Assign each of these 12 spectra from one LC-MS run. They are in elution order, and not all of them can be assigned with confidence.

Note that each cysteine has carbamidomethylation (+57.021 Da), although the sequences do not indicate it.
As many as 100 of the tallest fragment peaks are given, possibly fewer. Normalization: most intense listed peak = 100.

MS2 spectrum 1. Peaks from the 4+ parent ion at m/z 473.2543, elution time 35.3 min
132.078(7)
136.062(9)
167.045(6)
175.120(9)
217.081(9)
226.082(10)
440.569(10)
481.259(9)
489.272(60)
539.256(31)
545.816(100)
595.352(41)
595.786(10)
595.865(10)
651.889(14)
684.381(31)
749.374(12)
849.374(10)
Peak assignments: 175.120 y_1, 684.381 y_6, 489.272 y_8 2+, 545.816 y_9 2+, 595.352 y_10 2+, 651.889 y_11 2+, 226.082 b_2-NH3, 217.081 int ES
Putative IDs:
1. NQESELVIHRPNGQIR | 0.90
Elemental formula: C79H132N28O26; Matched intensity: 71%

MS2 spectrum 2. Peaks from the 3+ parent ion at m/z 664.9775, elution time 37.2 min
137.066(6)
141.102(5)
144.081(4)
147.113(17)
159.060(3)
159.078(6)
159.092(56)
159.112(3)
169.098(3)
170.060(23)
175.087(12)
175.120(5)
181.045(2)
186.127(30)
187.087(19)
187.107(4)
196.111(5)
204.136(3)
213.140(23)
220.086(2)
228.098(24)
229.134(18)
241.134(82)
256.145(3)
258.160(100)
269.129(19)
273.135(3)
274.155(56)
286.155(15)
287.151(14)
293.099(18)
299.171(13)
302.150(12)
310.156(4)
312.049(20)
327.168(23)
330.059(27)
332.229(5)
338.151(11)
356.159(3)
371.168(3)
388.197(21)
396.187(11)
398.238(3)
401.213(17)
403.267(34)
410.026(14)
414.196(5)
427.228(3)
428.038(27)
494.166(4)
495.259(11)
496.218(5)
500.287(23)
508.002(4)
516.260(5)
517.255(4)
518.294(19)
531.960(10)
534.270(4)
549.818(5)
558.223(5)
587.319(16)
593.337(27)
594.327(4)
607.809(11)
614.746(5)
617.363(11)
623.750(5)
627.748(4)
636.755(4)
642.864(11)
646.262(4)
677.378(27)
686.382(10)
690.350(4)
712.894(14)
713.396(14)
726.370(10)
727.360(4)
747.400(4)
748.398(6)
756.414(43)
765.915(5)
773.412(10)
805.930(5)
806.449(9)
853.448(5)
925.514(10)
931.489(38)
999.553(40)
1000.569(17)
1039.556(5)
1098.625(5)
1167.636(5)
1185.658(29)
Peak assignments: 147.113 y_1, 332.229 y_3, 403.267 y_4, 518.294 y_5, 617.363 y_6, 286.155 b_2, 500.287 y_5-H2O, 999.553 y_10-H3PO4, 1098.625 y_11-H3PO4, 549.818 y_11-H3PO4 2+, 1185.658 y_12-H3PO4, 593.337 y_12-H3PO4 2+, 642.864 y_13-H3PO4 2+, 726.370 y_14-H3PO4 2+, 258.160 a_2, 159.092 imm. W
Putative IDs:
1. WVSAS[+79.9663]VSVGS[+79.9663]QKVDAGKK | 0.60
2. WVS[+79.9663]ASVSVGS[+79.9663]QKVDAGKK | 0.40
These differ only in where the modification sits.

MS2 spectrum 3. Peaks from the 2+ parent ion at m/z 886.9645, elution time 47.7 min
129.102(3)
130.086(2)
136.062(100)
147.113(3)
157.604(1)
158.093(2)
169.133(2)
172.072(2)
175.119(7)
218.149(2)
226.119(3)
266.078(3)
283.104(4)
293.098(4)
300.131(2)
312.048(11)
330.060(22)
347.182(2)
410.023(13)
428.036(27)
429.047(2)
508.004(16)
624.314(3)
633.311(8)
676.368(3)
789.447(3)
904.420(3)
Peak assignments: 147.113 y_1, 218.149 y_2, 676.368 y_7, 789.447 y_8, 172.072 b_2, 300.131 b_3, 129.102 y_1-H2O, 130.086 y_1-NH3, 283.104 b_3-NH3
Putative IDs:
1. NGQQLDLNTLGNSSLAK | 0.90
Elemental formula: C73H125N23O28; Matched intensity: 10%

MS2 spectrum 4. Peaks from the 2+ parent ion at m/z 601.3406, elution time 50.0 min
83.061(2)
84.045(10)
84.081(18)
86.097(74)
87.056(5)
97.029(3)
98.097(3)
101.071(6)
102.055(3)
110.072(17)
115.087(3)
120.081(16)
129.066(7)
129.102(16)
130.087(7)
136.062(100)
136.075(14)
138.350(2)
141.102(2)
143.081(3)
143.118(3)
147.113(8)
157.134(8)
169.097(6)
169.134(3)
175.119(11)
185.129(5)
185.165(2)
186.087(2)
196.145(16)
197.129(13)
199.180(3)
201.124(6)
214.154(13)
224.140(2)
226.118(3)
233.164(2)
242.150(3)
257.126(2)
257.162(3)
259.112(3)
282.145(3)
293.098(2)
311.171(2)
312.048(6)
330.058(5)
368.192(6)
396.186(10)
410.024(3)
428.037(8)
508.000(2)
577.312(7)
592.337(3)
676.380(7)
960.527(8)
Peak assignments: 175.119 y_1, 577.312 y_5, 676.380 y_6, 960.527 y_10, 242.150 b_2, 257.162 y_2-NH3, 224.140 b_2-H2O, 282.145 b_3-NH3, 396.186 b_5-NH3, 101.071 a_1, 214.154 a_2, 592.337 prec-H2O 2+, 84.045 imm. Q-NH3, 86.097 imm. L/I
Putative IDs:
1. QIGGGLVTAMVR | 0.90
Elemental formula: C51H92N16O15S; Matched intensity: 32%; Protein: Bacterial microcompartment shell protein EutM (cchA, A6TC80); Protein's organism: Klebsiella pneumoniae

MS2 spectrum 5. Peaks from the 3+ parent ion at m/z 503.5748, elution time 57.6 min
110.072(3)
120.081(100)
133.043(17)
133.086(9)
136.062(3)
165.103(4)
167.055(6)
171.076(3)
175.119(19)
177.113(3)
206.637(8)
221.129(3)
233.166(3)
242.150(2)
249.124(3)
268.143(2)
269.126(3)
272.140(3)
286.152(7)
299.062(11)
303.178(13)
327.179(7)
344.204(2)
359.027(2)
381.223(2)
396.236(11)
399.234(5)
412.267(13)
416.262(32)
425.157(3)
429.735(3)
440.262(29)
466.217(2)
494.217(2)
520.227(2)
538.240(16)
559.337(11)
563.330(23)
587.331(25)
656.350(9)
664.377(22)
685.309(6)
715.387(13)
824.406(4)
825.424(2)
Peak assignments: 175.119 y_1, 303.178 y_2, 416.262 y_3, 563.330 y_4, 664.377 y_5, 824.406 y_6, 425.157 b_3, 538.240 b_4, 685.309 b_5, 286.152 y_2-NH3, 399.234 y_3-NH3, 327.179 b_3-H3PO4, 440.262 b_4-H3PO4, 520.227 b_4-H2O, 587.331 b_5-H3PO4, 221.129 int TF-CO, 242.150 int LQ, 249.124 int TF, 120.081 imm. F, 133.043 imm. C(cam)
Putative IDs:
1. S[+79.9663]RTIFCTFLQR | 0.80
2. SRT[+79.9663]IFCTFLQR | 0.20
These differ only in where the modification sits.
Protein: Probable Fe(2+)-trafficking protein (KPN78578_33300, A6TDX0); Protein's organism: Klebsiella pneumoniae

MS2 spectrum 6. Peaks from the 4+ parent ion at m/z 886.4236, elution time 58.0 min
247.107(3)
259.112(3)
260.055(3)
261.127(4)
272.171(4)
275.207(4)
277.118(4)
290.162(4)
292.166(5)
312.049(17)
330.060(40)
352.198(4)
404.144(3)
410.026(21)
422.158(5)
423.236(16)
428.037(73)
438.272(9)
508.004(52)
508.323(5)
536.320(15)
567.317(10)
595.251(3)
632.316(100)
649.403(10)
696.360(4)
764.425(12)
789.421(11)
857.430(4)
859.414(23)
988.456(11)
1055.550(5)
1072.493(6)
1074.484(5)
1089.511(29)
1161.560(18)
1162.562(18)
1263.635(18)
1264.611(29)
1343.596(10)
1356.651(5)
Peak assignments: 275.207 y_2, 438.272 y_3, 567.317 y_4, 696.360 y_5, 859.414 y_6, 988.456 y_7, 1089.511 y_8, 423.236 b_4, 536.320 b_5, 649.403 b_6, 764.425 b_7, 1055.550 b_9, 1356.651 b_12, 1072.493 y_8-NH3, 508.323 a_5, 352.198 int THI, 404.144 int EYE-H2O, 422.158 int EYE
Putative IDs:
1. IATHILDYQDEGKVEFFEGNFTEYEEYKK | 0.90
Elemental formula: C163H232N36O53; Matched intensity: 28%

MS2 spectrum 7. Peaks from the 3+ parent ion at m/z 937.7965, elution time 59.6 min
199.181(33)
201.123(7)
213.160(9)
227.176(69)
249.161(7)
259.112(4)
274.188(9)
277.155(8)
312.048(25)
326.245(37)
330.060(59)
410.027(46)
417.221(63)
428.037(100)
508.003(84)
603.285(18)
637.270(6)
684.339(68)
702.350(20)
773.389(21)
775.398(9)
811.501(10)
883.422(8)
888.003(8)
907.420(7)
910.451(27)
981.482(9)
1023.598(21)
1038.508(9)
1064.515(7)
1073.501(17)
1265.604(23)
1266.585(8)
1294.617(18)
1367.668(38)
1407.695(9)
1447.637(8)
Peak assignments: 417.221 y_4, 603.285 y_6, 702.350 y_7, 773.389 y_8, 910.451 y_9, 981.482 y_10, 227.176 b_2, 326.245 b_3, 684.339 y_7-H2O, 1294.617 y_13-CH4SO, 1407.695 y_14-CH4SO, 199.181 a_2
Putative IDs:
1. ILVLYYSMYGHIETM[+15.9949]AHAVADGANR | 0.60
2. ILVLYYSM[+15.9949]YGHIETMAHAVADGANR | 0.25
These differ only in where the modification sits.

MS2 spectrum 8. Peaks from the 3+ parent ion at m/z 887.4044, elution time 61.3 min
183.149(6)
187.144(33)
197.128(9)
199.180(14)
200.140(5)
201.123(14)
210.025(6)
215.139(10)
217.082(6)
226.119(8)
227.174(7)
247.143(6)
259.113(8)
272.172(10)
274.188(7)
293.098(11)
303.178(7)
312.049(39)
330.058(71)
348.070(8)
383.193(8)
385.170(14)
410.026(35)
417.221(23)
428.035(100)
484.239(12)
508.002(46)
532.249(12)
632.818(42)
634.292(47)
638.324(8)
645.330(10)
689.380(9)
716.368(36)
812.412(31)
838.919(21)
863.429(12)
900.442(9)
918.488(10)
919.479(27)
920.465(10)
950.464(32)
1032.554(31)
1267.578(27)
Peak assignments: 303.178 y_2, 417.221 y_3, 532.249 y_4, 645.330 y_5, 716.368 y_6, 863.429 y_7, 950.464 y_8, 201.123 b_2, 385.170 b_4-H2O, 484.239 b_5-H2O
Putative IDs:
1. VTDSVVSVDSDVECSMSFAIDNQR | 0.90
Elemental formula: C108H174N30O44S2; Matched intensity: 19%

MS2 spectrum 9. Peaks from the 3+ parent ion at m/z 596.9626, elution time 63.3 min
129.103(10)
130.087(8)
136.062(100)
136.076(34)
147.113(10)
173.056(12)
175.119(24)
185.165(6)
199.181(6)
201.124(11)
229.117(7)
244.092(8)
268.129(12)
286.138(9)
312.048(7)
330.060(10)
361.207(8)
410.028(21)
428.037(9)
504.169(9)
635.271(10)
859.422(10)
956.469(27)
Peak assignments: 147.113 y_1, 361.207 y_3, 859.422 y_7, 956.469 y_8, 173.056 b_2, 244.092 b_3, 635.271 b_6, 129.103 y_1-H2O, 130.087 y_1-NH3, 504.169 b_5-H2O, 268.129 int PST-H2O, 286.138 int PST, 136.076 imm. Y
Putative IDs:
1. DGAYDLVVPSTYFVDK | 0.90
Elemental formula: C83H121N17O27; Matched intensity: 45%

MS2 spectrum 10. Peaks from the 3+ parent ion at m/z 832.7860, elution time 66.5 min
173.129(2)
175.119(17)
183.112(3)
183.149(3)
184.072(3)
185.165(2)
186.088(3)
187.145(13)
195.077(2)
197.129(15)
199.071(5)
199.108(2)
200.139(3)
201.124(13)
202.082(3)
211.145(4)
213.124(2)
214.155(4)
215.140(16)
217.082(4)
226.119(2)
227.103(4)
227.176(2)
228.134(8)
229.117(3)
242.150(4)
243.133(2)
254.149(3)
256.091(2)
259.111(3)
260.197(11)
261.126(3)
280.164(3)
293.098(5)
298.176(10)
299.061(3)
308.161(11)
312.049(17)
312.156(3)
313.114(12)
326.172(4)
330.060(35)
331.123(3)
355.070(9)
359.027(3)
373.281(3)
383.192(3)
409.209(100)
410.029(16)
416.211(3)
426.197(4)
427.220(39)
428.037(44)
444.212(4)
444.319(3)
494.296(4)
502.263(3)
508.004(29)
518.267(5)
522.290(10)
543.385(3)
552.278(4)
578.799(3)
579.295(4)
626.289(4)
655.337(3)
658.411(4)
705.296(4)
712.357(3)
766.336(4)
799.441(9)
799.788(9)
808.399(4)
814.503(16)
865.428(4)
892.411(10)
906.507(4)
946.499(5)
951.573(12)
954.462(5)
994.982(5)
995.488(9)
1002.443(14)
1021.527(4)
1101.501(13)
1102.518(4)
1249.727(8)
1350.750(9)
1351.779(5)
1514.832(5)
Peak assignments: 260.197 y_2, 373.281 y_3, 187.145 y_3 2+, 444.319 y_4, 543.385 y_5, 658.411 y_6, 814.503 y_8, 951.573 y_9, 1249.727 y_12, 326.172 b_3, 427.220 b_4, 195.077 b_2-H2O, 308.161 b_3-H2O, 409.209 b_4-H2O, 522.290 b_5-H2O, 298.176 a_3, 184.072 int GGS-H2O, 202.082 int GGS, 228.134 int IGG, 331.123 int GGSE
Putative IDs:
1. [-17.0265]-QTITIGGSEIYTGQLHGVDVALLK | 0.90
Elemental formula: C112H182N28O36; Matched intensity: 36%; Protein: 5'-methylthioadenosine/S-adenosylhomocysteine nucleosidase (mtnN, A6T4W3); Protein's organism: Klebsiella pneumoniae

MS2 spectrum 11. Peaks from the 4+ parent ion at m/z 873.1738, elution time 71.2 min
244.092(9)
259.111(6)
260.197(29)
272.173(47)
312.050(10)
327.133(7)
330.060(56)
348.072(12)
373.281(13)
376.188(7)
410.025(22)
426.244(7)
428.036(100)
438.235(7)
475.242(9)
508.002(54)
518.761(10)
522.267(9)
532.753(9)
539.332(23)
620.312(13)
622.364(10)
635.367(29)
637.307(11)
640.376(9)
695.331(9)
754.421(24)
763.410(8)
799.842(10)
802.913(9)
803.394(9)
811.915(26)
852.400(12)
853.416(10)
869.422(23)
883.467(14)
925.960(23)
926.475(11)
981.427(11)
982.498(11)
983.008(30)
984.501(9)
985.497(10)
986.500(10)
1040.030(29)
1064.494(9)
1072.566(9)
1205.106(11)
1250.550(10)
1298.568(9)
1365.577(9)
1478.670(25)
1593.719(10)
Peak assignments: 260.197 y_2, 373.281 y_3, 635.367 y_5, 811.915 y_13 2+, 869.422 y_14 2+, 925.960 y_15 2+, 982.498 y_16 2+, 1040.030 y_17 2+, 803.394 y_20 3+, 637.307 b_5, 852.400 b_7, 981.427 b_8, 1298.568 b_11, 802.913 y_13-H2O 2+, 426.244 b_4-H3PO4, 539.332 b_5-H3PO4, 640.376 b_6-H3PO4, 754.421 b_7-H3PO4, 883.467 b_8-H3PO4, 984.501 b_9-H3PO4, 1064.494 b_9-H2O, 376.188 int FDI, 985.497 b_9-H3PO4 13C, 986.500 b_9-H3PO4 13C2
Putative IDs:
1. SRS[+79.9663]LLTNETSELDLLDQRPFDQTDFDILK | 0.75
2. S[+79.9663]RSLLTNETSELDLLDQRPFDQTDFDILK | 0.20
These differ only in where the modification sits.

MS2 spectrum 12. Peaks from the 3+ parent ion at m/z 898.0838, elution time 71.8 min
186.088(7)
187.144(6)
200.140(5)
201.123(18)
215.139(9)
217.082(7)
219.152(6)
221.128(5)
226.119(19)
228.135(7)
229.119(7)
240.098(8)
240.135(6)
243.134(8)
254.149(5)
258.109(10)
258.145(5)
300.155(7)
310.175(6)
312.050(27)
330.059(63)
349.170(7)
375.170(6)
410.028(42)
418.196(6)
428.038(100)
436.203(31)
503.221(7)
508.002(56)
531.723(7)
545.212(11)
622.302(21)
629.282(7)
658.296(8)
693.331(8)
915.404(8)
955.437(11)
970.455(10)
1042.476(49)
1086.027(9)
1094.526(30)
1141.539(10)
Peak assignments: 349.170 y_3, 436.203 y_4, 622.302 y_6, 693.331 y_7, 955.437 y_9, 1042.476 y_10, 1141.539 y_11, 545.212 b_5, 658.296 b_6, 915.404 b_8, 418.196 y_4-H2O, 240.135 int ASV-H2O, 258.145 int ASV
Putative IDs:
1. ASEQELEQM[+15.9949]ASALFVSDFASVSSDK | 0.90
Elemental formula: C114H178N28O45S; Matched intensity: 27%; Protein: Protein FdhE homolog (fdhE, A6TG82); Protein's organism: Klebsiella pneumoniae

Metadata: The biological source of the sample is Klebsiella pneumoniae. Experimental condition: extract: phosphopeptide enrichment. Cleavage enzyme: trypsin. Mass spectrometer: TripleTOF 5600.